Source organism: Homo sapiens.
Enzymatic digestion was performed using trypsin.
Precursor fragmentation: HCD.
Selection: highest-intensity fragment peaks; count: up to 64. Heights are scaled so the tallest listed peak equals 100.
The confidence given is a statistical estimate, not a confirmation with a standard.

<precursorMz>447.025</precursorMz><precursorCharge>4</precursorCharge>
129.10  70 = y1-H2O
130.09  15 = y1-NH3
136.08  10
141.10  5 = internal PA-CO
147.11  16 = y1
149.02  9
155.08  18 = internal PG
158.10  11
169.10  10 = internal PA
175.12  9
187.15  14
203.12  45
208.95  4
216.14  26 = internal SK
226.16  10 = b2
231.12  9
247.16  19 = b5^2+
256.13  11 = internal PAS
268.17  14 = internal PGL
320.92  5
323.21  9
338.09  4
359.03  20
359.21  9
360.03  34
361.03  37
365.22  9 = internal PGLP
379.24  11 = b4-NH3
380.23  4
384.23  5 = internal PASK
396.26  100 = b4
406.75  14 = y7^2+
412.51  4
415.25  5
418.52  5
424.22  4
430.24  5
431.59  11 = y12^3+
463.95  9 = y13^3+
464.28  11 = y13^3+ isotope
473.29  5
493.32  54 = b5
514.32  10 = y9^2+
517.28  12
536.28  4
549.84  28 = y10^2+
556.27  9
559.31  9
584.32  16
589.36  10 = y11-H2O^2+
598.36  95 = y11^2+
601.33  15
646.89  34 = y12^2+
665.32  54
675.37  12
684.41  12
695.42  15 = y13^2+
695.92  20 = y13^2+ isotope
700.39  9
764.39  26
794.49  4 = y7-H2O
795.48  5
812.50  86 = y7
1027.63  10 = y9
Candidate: KPGLPPPASKPLRPTTK
Probability correct: 99%
Elemental formula: C82H141N23O21; Cleavages seen: 8 of 16; From protein: Probable helicase senataxin (SETX, Q7Z333); Position in protein: 1581-1597; Protein's organism: Homo sapiens